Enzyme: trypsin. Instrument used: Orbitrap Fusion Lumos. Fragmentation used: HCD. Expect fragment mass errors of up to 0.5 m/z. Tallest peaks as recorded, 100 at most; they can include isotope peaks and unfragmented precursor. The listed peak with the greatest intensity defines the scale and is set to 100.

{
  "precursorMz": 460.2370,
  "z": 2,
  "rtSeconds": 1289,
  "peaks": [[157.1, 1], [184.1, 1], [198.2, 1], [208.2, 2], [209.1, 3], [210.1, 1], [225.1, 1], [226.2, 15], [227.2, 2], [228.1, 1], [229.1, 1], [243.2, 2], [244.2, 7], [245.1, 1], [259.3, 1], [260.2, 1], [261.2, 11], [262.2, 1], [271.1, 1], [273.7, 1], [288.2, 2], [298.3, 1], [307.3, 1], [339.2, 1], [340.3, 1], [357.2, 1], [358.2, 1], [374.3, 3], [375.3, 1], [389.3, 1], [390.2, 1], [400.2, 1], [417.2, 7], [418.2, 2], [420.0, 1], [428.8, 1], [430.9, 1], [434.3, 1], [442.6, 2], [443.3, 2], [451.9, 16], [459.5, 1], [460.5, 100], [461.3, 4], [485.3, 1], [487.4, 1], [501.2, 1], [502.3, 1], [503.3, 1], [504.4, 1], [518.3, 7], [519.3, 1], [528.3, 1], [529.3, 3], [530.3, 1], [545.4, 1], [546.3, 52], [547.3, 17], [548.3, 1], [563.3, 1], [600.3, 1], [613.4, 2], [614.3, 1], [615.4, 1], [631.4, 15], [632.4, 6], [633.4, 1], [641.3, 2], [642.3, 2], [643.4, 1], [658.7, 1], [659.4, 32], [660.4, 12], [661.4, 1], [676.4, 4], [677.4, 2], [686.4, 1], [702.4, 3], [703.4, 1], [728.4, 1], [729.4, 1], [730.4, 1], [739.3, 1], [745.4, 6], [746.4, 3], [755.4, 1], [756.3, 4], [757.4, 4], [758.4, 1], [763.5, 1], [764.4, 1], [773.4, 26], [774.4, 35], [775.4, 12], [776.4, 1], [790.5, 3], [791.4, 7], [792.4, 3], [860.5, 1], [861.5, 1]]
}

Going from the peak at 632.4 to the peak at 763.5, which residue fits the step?
With a residue mass of 131.0, methionine (M) matches the gap of 131.1.

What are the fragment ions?
y2 261.2
y3 374.3
y4 503.3
y5 632.4
y6 763.5
b2 288.2
b3 417.2
b4 546.3
b5 659.4
b6 773.4
y2-NH3 244.2
b4-NH3 529.3
b5-H2O 641.3
b5-NH3 642.3
b6-NH3 756.3
a3 389.3
a4 518.3
a5 631.4
y3 isotope 375.3
b3 isotope 418.2
y4 isotope 504.4
b4-NH3 isotope 530.3
b4 isotope 547.3
y5 isotope 633.4
b5-NH3 isotope 643.4
b5 isotope 660.4

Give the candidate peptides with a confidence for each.
RMEEINK
Match confidence: high, 99%
Not ruled out: nothing close

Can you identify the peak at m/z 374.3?
m/z 374.3 is identified as y3, representing the last 3 residues (INK), charge 1+.

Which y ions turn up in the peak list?
y2, y3, y4, y5 and y6.

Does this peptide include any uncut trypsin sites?
1, after R1.